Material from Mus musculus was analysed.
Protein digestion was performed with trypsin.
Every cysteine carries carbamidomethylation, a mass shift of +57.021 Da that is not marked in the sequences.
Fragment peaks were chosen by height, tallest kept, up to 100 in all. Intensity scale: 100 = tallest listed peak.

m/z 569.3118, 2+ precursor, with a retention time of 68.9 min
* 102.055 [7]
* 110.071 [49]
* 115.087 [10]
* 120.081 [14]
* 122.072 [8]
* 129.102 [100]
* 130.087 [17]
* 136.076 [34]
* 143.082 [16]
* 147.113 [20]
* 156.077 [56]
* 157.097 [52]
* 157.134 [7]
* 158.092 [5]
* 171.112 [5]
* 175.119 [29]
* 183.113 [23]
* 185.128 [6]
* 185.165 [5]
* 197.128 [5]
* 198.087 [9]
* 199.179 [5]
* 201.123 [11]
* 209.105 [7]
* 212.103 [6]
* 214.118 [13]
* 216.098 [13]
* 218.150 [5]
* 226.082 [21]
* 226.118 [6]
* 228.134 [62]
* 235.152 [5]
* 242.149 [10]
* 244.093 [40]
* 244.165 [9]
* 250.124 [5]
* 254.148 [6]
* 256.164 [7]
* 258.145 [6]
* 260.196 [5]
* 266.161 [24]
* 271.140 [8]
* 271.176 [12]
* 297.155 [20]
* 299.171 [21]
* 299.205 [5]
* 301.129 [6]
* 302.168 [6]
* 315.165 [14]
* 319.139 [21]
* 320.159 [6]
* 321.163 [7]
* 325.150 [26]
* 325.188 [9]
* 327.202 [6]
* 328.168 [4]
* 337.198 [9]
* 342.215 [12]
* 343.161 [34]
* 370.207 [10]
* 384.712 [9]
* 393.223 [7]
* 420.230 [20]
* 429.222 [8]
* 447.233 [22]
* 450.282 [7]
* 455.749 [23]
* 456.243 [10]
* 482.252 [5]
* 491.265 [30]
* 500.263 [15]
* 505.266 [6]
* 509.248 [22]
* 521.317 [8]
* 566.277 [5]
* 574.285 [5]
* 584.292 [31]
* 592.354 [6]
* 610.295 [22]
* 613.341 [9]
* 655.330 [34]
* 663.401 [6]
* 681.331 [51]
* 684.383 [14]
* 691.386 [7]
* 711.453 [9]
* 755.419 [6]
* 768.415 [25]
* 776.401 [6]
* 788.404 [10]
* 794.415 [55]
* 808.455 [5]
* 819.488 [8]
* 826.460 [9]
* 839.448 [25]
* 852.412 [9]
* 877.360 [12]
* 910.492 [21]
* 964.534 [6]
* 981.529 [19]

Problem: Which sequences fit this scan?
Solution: GVAAALAHKYH
Estimated probability: 99%
Runners-up: none in contention

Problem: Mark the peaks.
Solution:
110.07,H immonium
115.09,int AA-28
129.10,a2
136.08,Y immonium
143.08,int AA
156.08,y1
157.10,b2
157.13,int AL-28
171.11,int VA
185.13,int AL
214.12,int AAA
228.13,b3
242.15,int VAA
256.16,int AAL
266.16,int HK
271.18,a4
299.17,b4
301.13,y2-18
319.14,y2
327.20,int AAAL
328.17,y5^2+
337.20,int AHK
342.22,a5
370.21,b5
384.71,y6^2+
393.22,int ALAH
420.23,y7^2+
429.22,y3-18
447.23,y3
450.28,int LAHK
455.75,y8^2+
491.27,y9^2+
500.26,int AHKY
584.29,y4
655.33,y5
691.39,b8
768.42,y6
819.49,b9
839.45,y7
910.49,y8
964.53,b10-18
981.53,y9

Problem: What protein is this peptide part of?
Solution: Beta-globin (Hbb-bs, A8DUK4), residues 137 to 147 (shared; other genes: 1).

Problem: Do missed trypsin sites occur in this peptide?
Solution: 1 (after K9).

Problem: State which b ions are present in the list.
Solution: b2, b3, b4, b5, b8 and b9.

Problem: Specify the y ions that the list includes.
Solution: y1, y2, y3, y4, y5, y6, y7, y8 and y9.